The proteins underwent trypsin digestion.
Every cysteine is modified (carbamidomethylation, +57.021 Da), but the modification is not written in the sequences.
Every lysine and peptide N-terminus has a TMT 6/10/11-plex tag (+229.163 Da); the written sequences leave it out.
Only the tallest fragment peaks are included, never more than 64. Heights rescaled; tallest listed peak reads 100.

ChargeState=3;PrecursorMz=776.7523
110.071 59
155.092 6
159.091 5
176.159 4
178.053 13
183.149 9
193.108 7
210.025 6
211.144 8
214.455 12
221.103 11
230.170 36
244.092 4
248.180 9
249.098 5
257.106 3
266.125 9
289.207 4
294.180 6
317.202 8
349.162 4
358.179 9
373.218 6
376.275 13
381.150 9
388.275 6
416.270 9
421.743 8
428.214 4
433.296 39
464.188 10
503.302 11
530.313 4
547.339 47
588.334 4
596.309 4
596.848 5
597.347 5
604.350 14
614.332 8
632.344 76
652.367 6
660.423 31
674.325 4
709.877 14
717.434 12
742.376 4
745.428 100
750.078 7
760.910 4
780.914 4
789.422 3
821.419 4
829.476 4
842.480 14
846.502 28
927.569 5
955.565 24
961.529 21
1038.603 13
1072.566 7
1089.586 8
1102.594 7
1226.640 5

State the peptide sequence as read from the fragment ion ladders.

Converting the precursor at m/z 776.7523 (3+) to neutral mass gives 2327.235 Da.

y fragments, read from the C-terminus, starting with one water and one proton (19.018):
y1 376.275: +357.257 = K(+229.16)
y2 433.296: +57.021 = G
y3 547.339: +114.043 = N
y4 660.423: +113.084 = L/I
y5 846.502: +186.079 = W
y6 961.529: +115.027 = D
y7 1089.586: +128.057 = Q
y8 1226.640: +137.054 = H
From the last y ion to the intact peptide (MH+): 1101.60 = a gap, left open

Take a proton (1.007) as the start and read the b series from the N-terminus:
b1 317.202: +316.195 = S with the terminal +229.16
b2 416.270: +99.068 = V
b3 503.302: +87.032 = S
b4 632.344: +129.042 = E
b5 745.428: +113.084 = L/I
b6 842.480: +97.052 = P
b7 955.565: +113.085 = L/I
b8 1102.594: +147.029 = M(+15.99)

The matching sequence is SVSELPIM[Oxidation]HQDWLNGK, which has a calculated mass of 2327.235 Da. Caveat: nothing in these steps tells L from I.

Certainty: confident
Fragment ions: 110.071 -> immonium H | 159.091 -> immonium W | 183.149 -> internal LP-CO | 211.144 -> internal LP | 230.170 -> intact tag | 244.092 -> internal QD | 266.125 -> internal HQ | 289.207 -> a1 | 317.202 -> b1 | 358.179 -> internal PIM[Oxidation] | 376.275 -> y1 | 381.150 -> internal HQD | 388.275 -> a2 | 416.270 -> b2 | 433.296 -> y2 | 503.302 -> b3 | 530.313 -> y3-NH3 | 547.339 -> y3 | 604.350 -> a4 | 614.332 -> b4-H2O | 632.344 -> b4 | 660.423 -> y4 | 717.434 -> a5 | 745.428 -> b5 | 829.476 -> y5-NH3 | 842.480 -> b6 | 846.502 -> y5 | 927.569 -> a7 | 955.565 -> b7 | 961.529 -> y6 | 1038.603 -> b8-CH4SO | 1072.566 -> y7-NH3 | 1089.586 -> y7 | 1102.594 -> b8 | 1226.640 -> y8